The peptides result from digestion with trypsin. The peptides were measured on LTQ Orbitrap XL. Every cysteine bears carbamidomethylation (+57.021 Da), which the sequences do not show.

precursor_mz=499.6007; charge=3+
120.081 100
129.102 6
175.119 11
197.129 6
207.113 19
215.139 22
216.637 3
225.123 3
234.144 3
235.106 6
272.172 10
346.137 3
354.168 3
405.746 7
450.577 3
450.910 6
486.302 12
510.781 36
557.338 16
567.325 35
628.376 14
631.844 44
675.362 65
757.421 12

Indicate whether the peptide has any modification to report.
No modifications to list.

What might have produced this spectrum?
FSELSKFPETRR
How sure: very strong, 99%

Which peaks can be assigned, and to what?
120.08 [Imm-F]; 175.12 [y1]; 207.11 [a2]; 216.64 [y3 2+]; 235.11 [b2]; 346.14 [b3-H2O]; 450.58 [y11 3+]; 510.78 [y8 2+]; 567.33 [y9 2+]; 631.84 [y10 2+]; 675.36 [y11 2+]